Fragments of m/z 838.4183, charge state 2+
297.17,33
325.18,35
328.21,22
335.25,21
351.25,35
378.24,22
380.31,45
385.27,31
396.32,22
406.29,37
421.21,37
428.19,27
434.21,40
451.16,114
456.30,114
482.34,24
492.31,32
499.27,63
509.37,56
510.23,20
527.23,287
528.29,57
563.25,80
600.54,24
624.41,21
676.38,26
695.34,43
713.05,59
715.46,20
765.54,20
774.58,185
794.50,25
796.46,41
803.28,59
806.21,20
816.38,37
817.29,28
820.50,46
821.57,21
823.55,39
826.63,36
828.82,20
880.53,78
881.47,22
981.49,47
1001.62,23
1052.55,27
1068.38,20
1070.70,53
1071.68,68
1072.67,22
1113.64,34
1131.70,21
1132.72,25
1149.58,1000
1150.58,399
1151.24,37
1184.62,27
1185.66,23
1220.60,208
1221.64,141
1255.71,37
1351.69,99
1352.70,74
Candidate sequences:
1. AGPVMAPATGFIAANC[Carbamidomethyl]K, 0.99
Mods: carbamidomethylation on C16 | Explained intensity: 74% | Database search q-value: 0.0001 | Observed mass: 1674.822 Da | Residues the ladder does not order: A1-G2, P3-V4, N15-K17
Fragment ions:
297.17: a4
325.18: b4
421.21: y3
428.19: a5
456.30: b5
492.31: y4
499.27: a6
509.37: b6-H2O
527.23: b6
528.29: b6 M+1
563.25: y5
624.41: b7
676.38: y6
695.34: b8
774.58: y15^2+
796.46: b9
823.55: y7
880.53: y8
881.47: y8 M+1
981.49: y9
1052.55: y10
1113.64: b12
1149.58: y11
1150.58: y11 M+1
1184.62: b13
1185.66: b13 M+1
1220.60: y12
1221.64: y12 M+1
1255.71: b14
1351.69: y13

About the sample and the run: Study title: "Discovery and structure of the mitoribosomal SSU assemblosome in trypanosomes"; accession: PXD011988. The sample was taken from Trypanosoma brucei brucei TREU927. Proteolytic enzyme: trypsin. Spectrometer: LTQ Orbitrap Elite. Fragment m/z values are accurate only to about 0.5.